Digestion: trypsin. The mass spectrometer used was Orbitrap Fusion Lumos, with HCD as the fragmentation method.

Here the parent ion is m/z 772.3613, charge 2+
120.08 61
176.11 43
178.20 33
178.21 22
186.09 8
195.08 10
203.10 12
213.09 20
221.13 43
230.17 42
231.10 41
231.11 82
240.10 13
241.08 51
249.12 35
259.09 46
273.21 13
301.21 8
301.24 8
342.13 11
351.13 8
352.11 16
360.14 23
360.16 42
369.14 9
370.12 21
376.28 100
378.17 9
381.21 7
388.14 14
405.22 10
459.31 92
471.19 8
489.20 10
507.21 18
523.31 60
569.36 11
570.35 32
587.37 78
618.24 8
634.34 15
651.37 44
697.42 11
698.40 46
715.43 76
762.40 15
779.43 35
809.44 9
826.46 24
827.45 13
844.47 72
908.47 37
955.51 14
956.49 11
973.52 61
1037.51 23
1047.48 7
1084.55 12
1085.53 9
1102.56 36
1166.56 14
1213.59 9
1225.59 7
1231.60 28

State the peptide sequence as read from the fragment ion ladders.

The precursor sits at m/z 772.3613 with charge 2+, so the neutral mass is 1542.708 Da.

The y series is read from the C-terminus and starts from water plus a proton (19.018):
y1 376.28: +357.26 = K(+229.16)
y2 523.31: +147.03 = M(+15.99)
y3 651.37: +128.06 = Q
y4 779.43: +128.06 = Q
y5 908.47: +129.04 = E
y6 1037.51: +129.04 = E
y7 1166.56: +129.05 = E
Remainder from the last y ion to MH+: 377.16 = a stretch of undetermined residues

b series, reading in from the N-terminus, initial value a proton (1.007):
b2 249.12: +248.11 = maybe F + T; order not shown
b3 378.17: +129.05 = E
b4 507.21: +129.04 = E

Sequence with mass gaps: [gap 248.11]EEEEQQM[Oxidation]K[TMT6plex].

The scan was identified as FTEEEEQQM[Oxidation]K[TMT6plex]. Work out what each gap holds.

248.11 Da is FT, whose residues add up to 248.116.
Its calculated mass is 1542.707 Da, and the precursor gives 1542.708.

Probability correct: 0.99
Assignments: {"376.28": "y1+", "523.31": "y2+", "651.37": "y3+", "779.43": "y4+", "908.47": "y5+", "1037.51": "y6+", "1166.56": "y7+", "249.12": "b2+", "378.17": "b3+", "507.21": "b4+", "459.31": "y2-CH4SO+", "587.37": "y3-CH4SO+", "634.34": "y3-NH3+", "715.43": "y4-CH4SO+", "762.40": "y4-NH3+", "844.47": "y5-CH4SO+", "973.52": "y6-CH4SO+", "1102.56": "y7-CH4SO+", "1231.60": "y8-CH4SO+", "231.11": "b2-H2O+", "360.16": "b3-H2O+", "489.20": "b4-H2O+", "618.24": "b5-H2O+", "221.13": "a2+", "342.13": "int. TEE-H2O", "360.14": "int. TEE", "370.12": "int. EEE-H2O", "388.14": "int. EEE", "120.08": "Imm-F", "230.17": "intact tag"}